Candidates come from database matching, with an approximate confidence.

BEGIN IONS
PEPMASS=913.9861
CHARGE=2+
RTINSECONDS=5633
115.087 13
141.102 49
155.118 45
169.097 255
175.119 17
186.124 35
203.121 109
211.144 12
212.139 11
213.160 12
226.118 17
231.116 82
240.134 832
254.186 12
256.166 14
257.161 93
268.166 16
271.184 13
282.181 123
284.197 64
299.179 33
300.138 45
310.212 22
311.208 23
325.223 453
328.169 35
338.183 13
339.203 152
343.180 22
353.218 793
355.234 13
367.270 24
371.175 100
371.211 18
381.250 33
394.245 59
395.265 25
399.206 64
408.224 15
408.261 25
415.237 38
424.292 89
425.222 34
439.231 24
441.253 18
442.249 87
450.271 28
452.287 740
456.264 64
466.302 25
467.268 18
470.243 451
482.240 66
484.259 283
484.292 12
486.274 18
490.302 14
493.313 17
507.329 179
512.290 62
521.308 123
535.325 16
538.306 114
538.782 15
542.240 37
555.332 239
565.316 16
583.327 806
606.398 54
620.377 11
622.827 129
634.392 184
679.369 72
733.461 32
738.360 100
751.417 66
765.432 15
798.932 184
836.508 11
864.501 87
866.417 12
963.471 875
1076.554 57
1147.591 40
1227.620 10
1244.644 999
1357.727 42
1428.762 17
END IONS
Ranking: {"VMPAALPAIPQPVCTYR": "99%"}
Molecular formula: C83H135N21O21S2
Calculated monoisotopic mass: 1825.9583 Da
Share of listed intensity explained: 71%
Cleavages seen: 14 of 16
Protein match: Lutropin/choriogonadotropin subunit beta (LHB, P08751)
Organism: Equus caballus
Residues whose order the peaks leave open: V1-M2, P12-V13
Fragment ions: 141.102 (PA-CO internal), 169.097 (PA internal), 175.119 (y1), 203.121 (a2), 211.144 (LP internal), 226.118 (PQ internal), 231.116 (b2), 240.134 (PAA internal), 256.166 (AAL internal), 282.181 (ALP internal), 300.138 (MPA internal), 328.169 (b3), 338.183 (y2), 339.203 (IPQ internal), 353.218 (PAAL internal), 371.175 (MPAA internal), 371.211 (a4), 395.265 (LPAI internal), 399.206 (b4), 439.231 (y3), 442.249 (a5), 450.271 (PAALP internal), 470.243 (b5), 482.240 (y8++), 521.308 (PAALPA internal), 538.782 (y9++), 542.240 (y4), 555.332 (a6), 565.316 (b6-H2O), 583.327 (b6), 622.827 (y11++), 679.369 (y12++), 738.360 (y6), 751.417 (b8), 798.932 (y15++), 836.508 (a9), 864.501 (b9), 866.417 (y7), 963.471 (y8), 1076.554 (y9), 1147.591 (y10), 1227.620 (y11-NH3), 1244.644 (y11), 1357.727 (y12), 1428.762 (y13)

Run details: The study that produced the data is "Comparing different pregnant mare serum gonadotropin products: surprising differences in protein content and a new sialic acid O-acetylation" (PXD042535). The sample analysed here came from Equus caballus. The protease used was trypsin. The mass spectrometer used for acquisition was Q Exactive.